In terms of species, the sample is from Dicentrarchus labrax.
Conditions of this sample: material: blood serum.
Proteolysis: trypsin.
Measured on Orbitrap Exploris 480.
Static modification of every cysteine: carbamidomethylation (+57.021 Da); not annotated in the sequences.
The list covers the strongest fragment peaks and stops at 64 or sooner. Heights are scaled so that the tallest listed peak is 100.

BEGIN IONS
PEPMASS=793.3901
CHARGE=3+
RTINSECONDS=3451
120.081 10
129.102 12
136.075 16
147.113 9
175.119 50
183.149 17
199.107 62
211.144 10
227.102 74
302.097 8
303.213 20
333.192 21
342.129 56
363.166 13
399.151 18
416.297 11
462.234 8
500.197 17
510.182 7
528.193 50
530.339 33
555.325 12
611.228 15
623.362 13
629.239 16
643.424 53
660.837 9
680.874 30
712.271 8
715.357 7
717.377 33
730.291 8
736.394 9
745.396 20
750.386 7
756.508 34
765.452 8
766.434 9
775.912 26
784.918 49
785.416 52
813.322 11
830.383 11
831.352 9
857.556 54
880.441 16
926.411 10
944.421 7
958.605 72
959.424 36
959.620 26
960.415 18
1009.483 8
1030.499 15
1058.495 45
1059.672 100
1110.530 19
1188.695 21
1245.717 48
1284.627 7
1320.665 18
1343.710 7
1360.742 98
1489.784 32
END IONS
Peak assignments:
147.113	y1 +K
717.377	y7
880.441	y8 +Y
1009.483	y9 +E
1110.530	y10 +T
1320.665	y12 +PL
660.837	y12^2+
555.325	b5
715.357	b6 +C
830.383	b7 +N[Deamidated]
959.424	b8 +E
1058.495	b9 +V
129.102	y1-H2O
1030.499	a9
136.075	imm. Y
Ranking: {"RAEVVCN[Deamidated]EVPLTEYPSEGLSK": "90%"}
Intensity explained: 16%
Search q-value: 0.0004
From protein: LRRCT domain-containing protein (LOC127367924, A0A8C4H426)
Protein positions: 32-52
Neutral mass: 2377.148 Da